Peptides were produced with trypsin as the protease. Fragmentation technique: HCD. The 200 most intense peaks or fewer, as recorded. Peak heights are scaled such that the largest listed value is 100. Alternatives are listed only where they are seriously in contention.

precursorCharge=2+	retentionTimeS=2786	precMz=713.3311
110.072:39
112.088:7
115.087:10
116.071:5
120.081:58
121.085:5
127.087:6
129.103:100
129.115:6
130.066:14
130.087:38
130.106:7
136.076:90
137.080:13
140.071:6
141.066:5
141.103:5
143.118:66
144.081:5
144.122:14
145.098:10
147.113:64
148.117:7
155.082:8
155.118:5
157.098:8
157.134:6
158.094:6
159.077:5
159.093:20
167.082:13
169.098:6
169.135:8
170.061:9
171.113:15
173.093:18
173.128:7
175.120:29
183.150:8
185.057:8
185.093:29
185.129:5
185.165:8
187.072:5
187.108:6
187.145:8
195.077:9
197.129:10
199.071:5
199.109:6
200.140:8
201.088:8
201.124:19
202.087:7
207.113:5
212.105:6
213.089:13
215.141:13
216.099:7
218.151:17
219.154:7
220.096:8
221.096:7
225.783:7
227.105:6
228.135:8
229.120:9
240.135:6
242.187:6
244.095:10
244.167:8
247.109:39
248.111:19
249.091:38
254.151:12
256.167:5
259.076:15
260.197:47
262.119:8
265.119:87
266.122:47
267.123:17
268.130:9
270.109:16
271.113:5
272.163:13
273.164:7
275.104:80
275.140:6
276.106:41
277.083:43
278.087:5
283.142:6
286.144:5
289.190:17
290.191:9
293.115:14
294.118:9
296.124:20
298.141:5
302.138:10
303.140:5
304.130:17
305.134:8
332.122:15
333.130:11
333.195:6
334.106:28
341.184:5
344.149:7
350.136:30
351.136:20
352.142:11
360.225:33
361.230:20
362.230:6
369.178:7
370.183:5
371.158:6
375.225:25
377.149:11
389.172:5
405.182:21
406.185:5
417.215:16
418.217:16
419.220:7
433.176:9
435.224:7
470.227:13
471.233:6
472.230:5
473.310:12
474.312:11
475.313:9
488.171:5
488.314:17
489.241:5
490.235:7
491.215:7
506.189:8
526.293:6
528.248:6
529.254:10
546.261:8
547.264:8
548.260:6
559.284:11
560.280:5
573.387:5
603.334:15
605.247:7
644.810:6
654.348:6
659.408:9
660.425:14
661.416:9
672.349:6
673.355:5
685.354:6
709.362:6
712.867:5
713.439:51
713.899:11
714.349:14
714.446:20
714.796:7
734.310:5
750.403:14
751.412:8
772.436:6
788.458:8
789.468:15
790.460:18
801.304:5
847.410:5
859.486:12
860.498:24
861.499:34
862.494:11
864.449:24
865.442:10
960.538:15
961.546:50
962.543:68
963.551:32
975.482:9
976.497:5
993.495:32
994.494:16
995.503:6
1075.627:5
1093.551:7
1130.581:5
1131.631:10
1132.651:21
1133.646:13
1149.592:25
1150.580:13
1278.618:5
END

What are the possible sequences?
M[Oxidation]EGVENFDIDLK [99%]

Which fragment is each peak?
120.081: immonium F, 121.085: immonium F 13C, 129.103: y1-H2O, 130.087: y1-NH3, 147.113: y1, 148.117: y1 13C, 213.089: b2-CH4SO, 242.187: y2-H2O, 249.091: a2, 259.076: b2-H2O, 260.197: y2, 270.109: b3-CH4SO, 271.113: b3-CH4SO 13C, 277.083: b2, 278.087: b2 13C, 334.106: b3, 369.178: b4-CH4SO, 375.225: y3, 377.149: internal NFD, 405.182: a4, 406.185: a4 13C, 433.176: b4, 488.314: y4, 491.215: internal FDID, 506.189: internal ENFD, 603.334: y5, 750.403: y6, 751.412: y6 13C, 847.410: y7-NH3, 864.449: y7, 975.482: y8-H2O, 993.495: y8, 994.494: y8 13C, 995.503: y8 13C2, 1149.592: y10, 1278.618: y11
Likely interfering peptide: EYGITAESVIAAAK/2 at m/z 711.88, with 218.151: y2, 289.190: y3, 293.115: b2, 350.136: b3, 360.225: y4, 473.310: y5, 659.408: y7, 788.458: y8, 859.486: y9, 960.538: y10